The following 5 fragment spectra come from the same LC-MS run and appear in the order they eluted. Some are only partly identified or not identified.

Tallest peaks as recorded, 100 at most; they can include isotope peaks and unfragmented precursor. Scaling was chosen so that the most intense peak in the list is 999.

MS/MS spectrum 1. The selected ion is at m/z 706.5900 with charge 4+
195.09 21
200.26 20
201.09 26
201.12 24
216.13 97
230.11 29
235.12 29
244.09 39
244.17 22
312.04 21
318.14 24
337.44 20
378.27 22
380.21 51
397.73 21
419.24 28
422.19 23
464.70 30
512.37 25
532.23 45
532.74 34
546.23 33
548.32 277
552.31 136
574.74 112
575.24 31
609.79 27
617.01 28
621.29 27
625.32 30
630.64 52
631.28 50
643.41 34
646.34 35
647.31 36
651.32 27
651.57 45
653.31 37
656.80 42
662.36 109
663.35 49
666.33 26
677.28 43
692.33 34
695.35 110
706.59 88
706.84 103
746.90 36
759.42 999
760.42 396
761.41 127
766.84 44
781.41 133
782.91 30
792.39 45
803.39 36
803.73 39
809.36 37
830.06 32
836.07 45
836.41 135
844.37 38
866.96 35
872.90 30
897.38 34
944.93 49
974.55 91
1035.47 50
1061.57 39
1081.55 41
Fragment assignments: 195.09 -> internal GH, 201.09 -> internal AE, 216.13 -> internal SK, 235.12 -> internal PH, 318.14 -> b3, 380.21 -> y7^2+, 419.24 -> y3, 546.23 -> b10^2+, 574.74 -> b11^2+, 575.24 -> b11^2+ isotope, 631.28 -> b12^2+, 646.34 -> y12^2+, 651.57 -> y25^4+, 662.36 -> y6, 677.28 -> internal PPHETD, 706.59 -> precursor^4+, 706.84 -> precursor^4+ isotope, 759.42 -> y7, 760.42 -> y7 isotope, 766.84 -> b15^2+, 836.07 -> y24^3+, 866.96 -> y17^2+, 897.38 -> b8, 974.55 -> y9, 1061.57 -> y10
Possible sequences:
1) YGPPHETDGHGLAEATQ[Deamidated]SSKPGSVMLR: 0.65
2) YGPPHETDGHGLAEATQSSKPGSVMLR via the M+1 peak: 0.25
The extra dalton could be deamidation or an isotope peak.

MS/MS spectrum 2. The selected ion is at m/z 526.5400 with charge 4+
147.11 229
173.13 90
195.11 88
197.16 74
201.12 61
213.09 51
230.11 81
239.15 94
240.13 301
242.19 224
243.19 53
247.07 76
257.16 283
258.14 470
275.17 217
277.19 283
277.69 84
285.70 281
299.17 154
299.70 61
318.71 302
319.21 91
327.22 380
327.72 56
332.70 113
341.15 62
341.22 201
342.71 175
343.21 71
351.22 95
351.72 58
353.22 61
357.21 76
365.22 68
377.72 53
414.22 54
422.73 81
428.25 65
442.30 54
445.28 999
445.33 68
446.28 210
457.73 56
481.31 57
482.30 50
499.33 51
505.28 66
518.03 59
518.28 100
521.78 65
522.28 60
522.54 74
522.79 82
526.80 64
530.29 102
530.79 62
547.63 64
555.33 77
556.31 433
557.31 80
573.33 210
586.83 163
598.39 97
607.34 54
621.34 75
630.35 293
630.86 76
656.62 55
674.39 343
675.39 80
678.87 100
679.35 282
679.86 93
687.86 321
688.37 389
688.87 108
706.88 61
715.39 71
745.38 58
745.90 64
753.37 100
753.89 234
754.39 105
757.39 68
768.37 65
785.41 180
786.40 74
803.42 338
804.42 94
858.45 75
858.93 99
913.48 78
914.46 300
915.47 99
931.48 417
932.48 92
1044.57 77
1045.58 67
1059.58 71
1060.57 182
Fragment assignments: 147.11 -> y1, 173.13 -> internal SL-CO, 201.12 -> internal SL, 230.11 -> internal TQ, 242.19 -> b2, 243.19 -> b2 isotope, 247.07 -> internal MD, 257.16 -> y2-H2O, 258.14 -> y2-NH3, 275.17 -> y2, 299.17 -> internal QGL, 299.70 -> b5^2+, 357.21 -> internal KEV, 365.22 -> b6^2+, 414.22 -> b7-NH3^2+, 422.73 -> b7^2+, 428.25 -> y4-NH3, 445.28 -> y4, 446.28 -> y4 isotope, 457.73 -> b8-NH3^2+, 481.31 -> b4-H2O, 482.30 -> b4-NH3, 499.33 -> b4, 521.78 -> y9-NH3^2+, 522.28 -> y9-NH3^2+ isotope, 522.79 -> b9^2+, 530.29 -> y9^2+, 530.79 -> y9^2+ isotope, 556.31 -> y5-NH3, 573.33 -> y5, 586.83 -> b10^2+, 598.39 -> b5, 621.34 -> y16^3+, 630.35 -> y11^2+, 630.86 -> y11^2+ isotope, 674.39 -> y6, 675.39 -> y6 isotope, 678.87 -> y12-H2O^2+, 679.35 -> y12-NH3^2+, 687.86 -> y12^2+, 688.37 -> y12^2+ isotope, 688.87 -> y12^2+ 2nd isotope, 706.88 -> b12-NH3^2+, 715.39 -> b12^2+, 753.37 -> y13^2+, 757.39 -> b13-NH3^2+, 785.41 -> y7-H2O, 803.42 -> y7, 858.45 -> b15^2+, 858.93 -> y15-NH3^2+, 913.48 -> b8-H2O, 914.46 -> b8-NH3, 915.47 -> b8-NH3 isotope, 931.48 -> b8, 932.48 -> b8 isotope, 1044.57 -> b9, 1059.58 -> y9
Possible sequences:
1) KLKEVMDSLKQETQGLQK: 0.99

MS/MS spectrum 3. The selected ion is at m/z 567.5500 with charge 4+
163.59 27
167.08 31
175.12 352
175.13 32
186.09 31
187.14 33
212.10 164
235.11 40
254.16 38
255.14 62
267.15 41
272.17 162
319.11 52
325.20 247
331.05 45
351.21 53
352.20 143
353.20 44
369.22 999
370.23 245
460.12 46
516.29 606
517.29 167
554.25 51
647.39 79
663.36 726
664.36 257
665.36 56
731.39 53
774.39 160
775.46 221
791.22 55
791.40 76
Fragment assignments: 175.12 -> y1, 254.16 -> y2-H2O, 255.14 -> y2-NH3, 272.17 -> y2, 325.20 -> b3, 351.21 -> y3-H2O, 352.20 -> y3-NH3, 353.20 -> y3-NH3 isotope, 369.22 -> y3, 370.23 -> y3 isotope, 516.29 -> y4, 517.29 -> y4 isotope, 647.39 -> b6, 663.36 -> y5, 664.36 -> y5 isotope, 665.36 -> y5 2nd isotope, 774.39 -> y6-NH3, 775.46 -> b7
Possible sequences:
1) APRPPKQPN[Deamidated]VQDFQFFPPR: 0.40
2) APRPPKQPNVQ[Deamidated]DFQFFPPR: 0.35
3) APRPPKQPNVQDFQFFPPR via the M+1 peak: 0.10
4) APRPPKQPNVQDFQ[Deamidated]FFPPR: 0.10

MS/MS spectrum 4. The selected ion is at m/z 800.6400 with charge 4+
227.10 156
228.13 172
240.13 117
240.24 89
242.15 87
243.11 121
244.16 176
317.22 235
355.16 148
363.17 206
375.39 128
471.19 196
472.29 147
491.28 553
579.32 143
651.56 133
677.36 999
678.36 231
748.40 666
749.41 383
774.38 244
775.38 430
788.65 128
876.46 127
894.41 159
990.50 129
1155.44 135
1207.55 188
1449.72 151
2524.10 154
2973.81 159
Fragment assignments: 227.10 -> internal PE, 228.13 -> internal LN, 242.15 -> internal IQ, 243.11 -> internal NQ, 317.22 -> y3, 491.28 -> y5, 579.32 -> b5, 677.36 -> y6, 748.40 -> y7, 749.41 -> y7 isotope, 876.46 -> y8, 990.50 -> y9, 1207.55 -> b11
Possible sequences:
1) LIQSHPESAEDLQEKC[Carbamidomethyl]TELNQAWSSLGK via the M+1 peak: 0.90

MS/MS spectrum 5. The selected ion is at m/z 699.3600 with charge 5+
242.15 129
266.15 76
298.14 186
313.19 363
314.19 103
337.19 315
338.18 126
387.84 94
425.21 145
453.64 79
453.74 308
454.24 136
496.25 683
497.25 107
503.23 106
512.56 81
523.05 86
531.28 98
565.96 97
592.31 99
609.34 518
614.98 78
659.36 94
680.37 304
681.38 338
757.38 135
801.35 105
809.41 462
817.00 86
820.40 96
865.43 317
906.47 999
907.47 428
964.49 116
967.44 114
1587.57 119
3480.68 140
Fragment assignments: 242.15 -> internal IQ, 298.14 -> internal PEA, 313.19 -> b3, 314.19 -> b3 isotope, 338.18 -> y2, 425.21 -> y3, 453.74 -> y8^2+, 454.24 -> y8^2+ isotope, 496.25 -> y4, 592.31 -> y5-NH3, 609.34 -> y5, 680.37 -> y6, 681.38 -> y6 isotope, 809.41 -> y7, 820.40 -> y15-H2O^2+, 906.47 -> y8
Possible sequences:
1) AIQINPAFADAHSNLASIHKDSGNIPEAIASYR via the M+1 peak: 0.85

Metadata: The sample was obtained from Homo sapiens. The sample: material: cultured cells; fraction: HILIC fraction 13. Cleavage enzyme: trypsin. Frag. method: HCD.